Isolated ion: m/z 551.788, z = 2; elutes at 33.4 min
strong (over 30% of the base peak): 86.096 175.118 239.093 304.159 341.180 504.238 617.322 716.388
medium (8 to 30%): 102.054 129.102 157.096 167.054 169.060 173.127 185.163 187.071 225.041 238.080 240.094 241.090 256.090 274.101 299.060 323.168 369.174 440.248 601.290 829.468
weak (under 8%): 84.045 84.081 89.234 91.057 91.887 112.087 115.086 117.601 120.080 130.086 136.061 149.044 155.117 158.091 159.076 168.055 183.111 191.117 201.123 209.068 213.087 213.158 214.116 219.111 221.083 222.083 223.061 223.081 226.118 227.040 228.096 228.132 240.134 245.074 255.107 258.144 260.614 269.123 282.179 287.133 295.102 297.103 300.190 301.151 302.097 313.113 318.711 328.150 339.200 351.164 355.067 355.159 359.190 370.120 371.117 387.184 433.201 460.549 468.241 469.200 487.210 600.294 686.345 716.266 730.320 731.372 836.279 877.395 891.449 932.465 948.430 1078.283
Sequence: EGSLVIAEER [firm]
Calculated mass: 1101.5666 Da
Intensity explained: 58%
Cleavages seen: 8 of 9
Source protein: SpoVT-AbrB domain-containing protein (NITMOv2_3142, A0A0K2GF10)
Location: 28-37
Order not shown by the fragments: E1-G2
Fragment annotation: y5 = 617.32; Imm-L/I = 86.10; y6 = 716.39; y4 = 504.24; y2 = 304.16; y1 = 175.12; b4-H2O = 369.17; b3-H2O = 256.09; b3 = 274.10; y7 = 829.47; internal-SL-CO = 173.13; b2-H2O = 169.06; a1 = 102.05; internal-LV-CO = 185.16; b2 = 187.07; internal-SL = 201.12; y3 = 433.20; y1-NH3 = 158.09; b5-H2O = 468.24; y2-NH3 = 287.13; a4 = 359.19; internal-LV = 213.16; internal-GSL-H2O = 240.13; b4 = 387.18; Imm-E-H2O = 84.05; y5-NH3 = 600.29; Imm-R-NH3 = 112.09; y4-NH3 = 487.21; internal-GSL = 258.14; internal-SLV = 300.19; internal-SLV-H2O = 282.18; internal-SL-H2O = 183.11; a2 = 159.08

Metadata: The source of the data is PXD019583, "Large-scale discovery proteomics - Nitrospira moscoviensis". Biological source: Nitrospira moscoviensis. The sample: run type: fraction series; strain: M-1; genome: NZ_CP011801.1; material: cells; medium: NOB mineral salts medium with nitrite; setting: membrane bioreactor, steady state; extract: soluble protein fraction, high pH reversed-phase fractionated; fraction: high pH fraction 1. Proteolytic enzyme: trypsin. The data come from Q Exactive.